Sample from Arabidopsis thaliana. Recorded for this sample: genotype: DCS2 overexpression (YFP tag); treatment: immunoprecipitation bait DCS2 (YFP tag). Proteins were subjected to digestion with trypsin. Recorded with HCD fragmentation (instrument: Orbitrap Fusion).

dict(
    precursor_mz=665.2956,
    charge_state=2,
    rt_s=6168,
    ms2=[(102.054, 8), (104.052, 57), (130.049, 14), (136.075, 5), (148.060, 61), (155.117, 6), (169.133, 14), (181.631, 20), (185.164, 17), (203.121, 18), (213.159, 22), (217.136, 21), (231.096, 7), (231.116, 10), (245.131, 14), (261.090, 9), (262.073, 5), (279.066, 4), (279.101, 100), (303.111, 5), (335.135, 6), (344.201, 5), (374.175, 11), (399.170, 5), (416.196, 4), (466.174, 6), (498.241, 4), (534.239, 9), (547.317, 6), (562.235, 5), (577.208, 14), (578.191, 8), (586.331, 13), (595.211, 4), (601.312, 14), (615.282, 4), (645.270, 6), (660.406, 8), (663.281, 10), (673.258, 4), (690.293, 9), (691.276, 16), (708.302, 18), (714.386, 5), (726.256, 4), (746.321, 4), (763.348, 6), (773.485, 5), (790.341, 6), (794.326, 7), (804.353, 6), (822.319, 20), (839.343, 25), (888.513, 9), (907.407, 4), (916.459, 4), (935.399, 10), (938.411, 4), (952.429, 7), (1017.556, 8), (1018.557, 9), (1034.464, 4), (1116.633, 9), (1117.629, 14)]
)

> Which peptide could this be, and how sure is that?
* LMEYGNMLVME [0.99]

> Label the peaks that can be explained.
y_2 = 279.101; y_1 = 148.060; imm. M = 104.052; b_7 = 839.343; int. LV = 213.159; a_2 = 217.136; b_7-NH3 = 822.319; int. VM-CO = 203.121; b_6 = 708.302; int. LV-CO = 185.164; b_6-NH3 = 691.276; b_2 = 245.131; y_1-H2O = 130.049; b_3 = 374.175; b_8-NH3 = 935.399; int. VM = 231.116; y_2-H2O = 261.090; b_6-H2O = 690.293; imm. E = 102.054; b_8 = 952.429; int. YGNM = 466.174; int. YGN = 335.135; int. MLV = 344.201; int. GNM = 303.111; imm. Y = 136.075; int. GNML = 416.196; b_9-NH3 = 1034.464; y_8-H2O = 938.411

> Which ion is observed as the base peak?
Identity of m/z 279.101: y_2 - the last 2 residues (ME), charge 1+.

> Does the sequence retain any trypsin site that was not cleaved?
None present.